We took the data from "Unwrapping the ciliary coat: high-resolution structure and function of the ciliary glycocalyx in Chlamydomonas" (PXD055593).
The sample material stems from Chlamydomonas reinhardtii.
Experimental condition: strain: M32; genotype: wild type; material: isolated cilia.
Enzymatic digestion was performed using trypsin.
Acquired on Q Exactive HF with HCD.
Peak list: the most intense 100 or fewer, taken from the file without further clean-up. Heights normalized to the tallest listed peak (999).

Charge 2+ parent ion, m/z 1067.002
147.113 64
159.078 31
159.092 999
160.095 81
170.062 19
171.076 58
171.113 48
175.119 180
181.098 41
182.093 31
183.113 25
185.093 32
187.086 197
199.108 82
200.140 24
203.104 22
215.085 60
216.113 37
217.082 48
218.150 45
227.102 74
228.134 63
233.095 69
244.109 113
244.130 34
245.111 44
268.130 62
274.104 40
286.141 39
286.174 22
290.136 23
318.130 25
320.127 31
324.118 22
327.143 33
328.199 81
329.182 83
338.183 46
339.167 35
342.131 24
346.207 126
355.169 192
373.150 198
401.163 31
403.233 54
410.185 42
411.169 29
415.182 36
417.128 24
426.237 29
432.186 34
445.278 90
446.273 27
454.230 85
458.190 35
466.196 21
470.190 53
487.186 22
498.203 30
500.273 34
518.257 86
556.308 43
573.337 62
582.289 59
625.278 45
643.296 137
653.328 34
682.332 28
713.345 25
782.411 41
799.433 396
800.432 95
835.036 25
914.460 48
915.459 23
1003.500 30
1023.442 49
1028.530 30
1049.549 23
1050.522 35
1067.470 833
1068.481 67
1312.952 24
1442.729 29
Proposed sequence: EGWMTSPTSELDPEQVQAK
Confidence: fairly high, 90%
Close rivals: none
Modified residues: none
Chemical formula: C91H141N23O34S
Theoretical neutral mass: 2131.9732 Da
Intensity explained: 59%
Bonds covered: 8 of 18
Protein match: AAA+ ATPase domain-containing protein (CHLRE_02g107050v5, A0A2K3E2P7)
Taxon: Chlamydomonas reinhardtii
Observed mass: 2131.989 Da
Annotation:
ion	m/z
y1	147.11
a2	159.08
immonium W	159.09
immonium W M+1	160.10
int. PT-CO	171.11
int. PT-H2O	181.10
int. SP	185.09
int. PT	199.11
y2-H2O	200.14
int. MT-H2O	215.09
int. GW-CO	216.11
int. SE	217.08
y2	218.15
int. PE	227.10
int. QV	228.13
int. MT	233.10
int. GW	244.11
int. GW M+1	245.11
int. TSP-H2O	268.13
int. TSP	286.14
int. TSE	318.13
int. MTS	320.13
int. DPE-H2O	324.12
y3-H2O	328.20
y3-NH3	329.18
int. DPE	342.13
y3	346.21
b3	373.15
int. PTSE	415.18
y4	445.28
int. PEQV	454.23
int. DPEQ	470.19
y5-NH3	556.31
y5	573.34
int. PEQVQ	582.29
int. PTSELD	643.30
int. PEQVQA	653.33
y7-NH3	782.41
y7	799.43
y7 M+1	800.43
y8	914.46
y8 M+1	915.46